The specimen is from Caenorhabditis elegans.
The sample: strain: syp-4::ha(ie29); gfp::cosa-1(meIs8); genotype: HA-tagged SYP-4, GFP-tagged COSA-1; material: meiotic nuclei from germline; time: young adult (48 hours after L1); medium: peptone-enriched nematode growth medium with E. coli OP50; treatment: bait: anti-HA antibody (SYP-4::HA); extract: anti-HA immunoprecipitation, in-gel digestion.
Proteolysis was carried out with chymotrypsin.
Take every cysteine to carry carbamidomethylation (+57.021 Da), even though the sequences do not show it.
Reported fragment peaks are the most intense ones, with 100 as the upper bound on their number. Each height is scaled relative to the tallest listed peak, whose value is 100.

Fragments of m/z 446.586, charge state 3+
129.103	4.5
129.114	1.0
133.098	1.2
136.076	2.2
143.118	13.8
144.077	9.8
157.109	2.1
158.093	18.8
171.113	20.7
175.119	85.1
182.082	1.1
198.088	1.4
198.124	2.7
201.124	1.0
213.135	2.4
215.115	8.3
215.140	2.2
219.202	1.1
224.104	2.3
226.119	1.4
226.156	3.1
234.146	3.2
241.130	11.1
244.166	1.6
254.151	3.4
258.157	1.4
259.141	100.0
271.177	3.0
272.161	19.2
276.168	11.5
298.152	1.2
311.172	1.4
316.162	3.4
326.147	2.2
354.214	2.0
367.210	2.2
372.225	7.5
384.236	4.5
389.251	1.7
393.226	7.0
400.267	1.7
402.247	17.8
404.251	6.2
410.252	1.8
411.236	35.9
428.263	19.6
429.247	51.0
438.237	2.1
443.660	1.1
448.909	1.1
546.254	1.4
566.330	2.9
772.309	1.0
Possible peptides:
1) TSNKDIIKKAGY | more likely than not
Precursor neutral mass: 1336.736 Da
Annotated peaks: immonium Y 136.08, y1 182.08, y4 438.24, b5 546.25, y5 566.33